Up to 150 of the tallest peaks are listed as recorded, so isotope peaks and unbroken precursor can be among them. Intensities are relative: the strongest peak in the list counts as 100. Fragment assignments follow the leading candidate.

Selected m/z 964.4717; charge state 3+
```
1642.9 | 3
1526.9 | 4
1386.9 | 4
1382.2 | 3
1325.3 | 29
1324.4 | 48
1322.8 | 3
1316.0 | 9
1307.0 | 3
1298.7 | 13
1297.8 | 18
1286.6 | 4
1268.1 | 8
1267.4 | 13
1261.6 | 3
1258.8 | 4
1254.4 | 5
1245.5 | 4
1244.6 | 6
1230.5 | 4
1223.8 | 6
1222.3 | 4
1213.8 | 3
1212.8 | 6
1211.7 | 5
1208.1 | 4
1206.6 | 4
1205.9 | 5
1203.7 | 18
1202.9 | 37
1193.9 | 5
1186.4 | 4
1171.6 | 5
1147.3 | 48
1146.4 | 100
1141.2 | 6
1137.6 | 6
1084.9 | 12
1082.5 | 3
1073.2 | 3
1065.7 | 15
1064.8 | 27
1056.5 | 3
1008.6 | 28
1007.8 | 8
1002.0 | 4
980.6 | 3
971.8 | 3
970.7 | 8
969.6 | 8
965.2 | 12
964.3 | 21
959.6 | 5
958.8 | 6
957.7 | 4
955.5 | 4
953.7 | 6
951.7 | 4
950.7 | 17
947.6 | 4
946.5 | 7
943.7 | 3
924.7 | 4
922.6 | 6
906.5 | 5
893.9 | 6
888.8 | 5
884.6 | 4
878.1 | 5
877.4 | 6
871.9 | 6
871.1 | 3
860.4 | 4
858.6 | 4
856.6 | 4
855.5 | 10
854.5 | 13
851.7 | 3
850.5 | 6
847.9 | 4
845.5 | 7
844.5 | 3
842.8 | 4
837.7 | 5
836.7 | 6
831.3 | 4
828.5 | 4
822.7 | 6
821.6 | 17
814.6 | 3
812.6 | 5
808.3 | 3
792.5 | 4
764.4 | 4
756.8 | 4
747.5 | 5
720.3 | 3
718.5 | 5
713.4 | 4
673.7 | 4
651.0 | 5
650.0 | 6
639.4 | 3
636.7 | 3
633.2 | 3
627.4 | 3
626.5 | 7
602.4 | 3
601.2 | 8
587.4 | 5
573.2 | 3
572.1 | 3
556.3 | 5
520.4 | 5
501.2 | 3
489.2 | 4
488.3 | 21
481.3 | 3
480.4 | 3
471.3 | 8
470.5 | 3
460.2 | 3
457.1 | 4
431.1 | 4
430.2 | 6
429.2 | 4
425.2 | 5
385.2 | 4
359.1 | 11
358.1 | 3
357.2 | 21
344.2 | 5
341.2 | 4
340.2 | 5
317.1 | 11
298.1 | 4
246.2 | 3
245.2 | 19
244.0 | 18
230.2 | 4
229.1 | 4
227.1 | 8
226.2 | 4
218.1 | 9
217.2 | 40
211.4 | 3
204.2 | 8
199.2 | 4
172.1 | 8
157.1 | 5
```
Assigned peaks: y3 +VAK 317.1, y4 +Y 480.4, y8 922.6, y11 +PYD 1297.8, y13 +TK 1526.9, y17++ 950.7, y18++ +D 1007.8, y19++ +L 1064.8, y20++ +Y 1146.4, y21++ +I 1202.9, y22++ +E 1267.4, y23++ +N 1324.4, b2 +MI 245.2, b3 +N 359.1, b4 +E 488.3, b7 +IYL 877.4, b4-NH3 471.3, a2 217.2, b4 isotope 489.2, y11 isotope 1298.7
Match: MINEIYLDNSATTKPYDDVVEYVAK
P(correct): 0.99
Mods: none; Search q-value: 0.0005; Source protein: Aminotransferase class V (Ccel_1684, B8I2P2); Residues: 1-25; Residues whose order the peaks leave open: M1-I2, N9-T12, T13-K14, P15-D17, D18-E21, V23-K25

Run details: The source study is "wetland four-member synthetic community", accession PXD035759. Experimental condition: organism: Ruminiclostridium cellulolyticum + Desulfovibrio vulgaris + Methanospirillum hungatei + Methanosaeta concilii; strain: H10 + Hildenborough + JF-1 + GP6; material: cells (quad-culture cell pellet); medium: modified VM medium with 10 g/L cellulose. Proteins were digested with trypsin. Instrument: LTQ Orbitrap Elite; fragmentation: HCD. MS2 resolution: low (0.5 m/z tolerance).